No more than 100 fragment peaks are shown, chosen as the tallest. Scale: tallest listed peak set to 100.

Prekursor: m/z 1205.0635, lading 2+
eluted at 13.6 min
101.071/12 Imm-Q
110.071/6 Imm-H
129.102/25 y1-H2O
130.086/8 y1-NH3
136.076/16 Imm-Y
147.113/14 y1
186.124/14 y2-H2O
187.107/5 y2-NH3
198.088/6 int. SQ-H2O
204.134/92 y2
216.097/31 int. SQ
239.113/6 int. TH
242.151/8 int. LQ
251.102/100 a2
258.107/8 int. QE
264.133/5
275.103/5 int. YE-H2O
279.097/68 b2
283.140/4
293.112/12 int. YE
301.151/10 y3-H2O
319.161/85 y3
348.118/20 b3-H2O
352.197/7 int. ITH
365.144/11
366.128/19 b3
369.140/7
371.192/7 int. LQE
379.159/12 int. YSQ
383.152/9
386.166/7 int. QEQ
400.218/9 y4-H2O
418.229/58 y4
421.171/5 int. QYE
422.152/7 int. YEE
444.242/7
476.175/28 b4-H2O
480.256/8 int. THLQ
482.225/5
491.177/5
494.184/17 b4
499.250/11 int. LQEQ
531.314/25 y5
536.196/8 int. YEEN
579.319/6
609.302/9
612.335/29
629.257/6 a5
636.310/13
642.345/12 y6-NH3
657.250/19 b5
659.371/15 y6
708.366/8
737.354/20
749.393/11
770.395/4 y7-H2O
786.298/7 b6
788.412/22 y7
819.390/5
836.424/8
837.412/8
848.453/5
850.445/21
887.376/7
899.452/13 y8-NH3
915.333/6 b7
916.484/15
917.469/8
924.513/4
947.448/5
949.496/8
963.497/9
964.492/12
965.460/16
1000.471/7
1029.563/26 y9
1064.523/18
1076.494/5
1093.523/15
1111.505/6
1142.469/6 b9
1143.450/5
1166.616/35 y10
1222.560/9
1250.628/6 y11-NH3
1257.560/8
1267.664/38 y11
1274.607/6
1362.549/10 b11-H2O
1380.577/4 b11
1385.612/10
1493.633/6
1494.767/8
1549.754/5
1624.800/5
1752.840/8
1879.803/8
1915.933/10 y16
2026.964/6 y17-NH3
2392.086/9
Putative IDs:
1. DYSQYEENITHLQEQIVDGK (99%)
Elemental formula: C104H157N27O39
Precursor mass error: -0.3 ppm
Share of listed intensity explained: 71%
Measured neutral mass: 2408.112 Da

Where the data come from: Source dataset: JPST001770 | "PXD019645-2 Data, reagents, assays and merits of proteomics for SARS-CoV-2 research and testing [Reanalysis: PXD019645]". Proteins were proteolysed with trypsin. Mass spectrometer used: Orbitrap Fusion Lumos.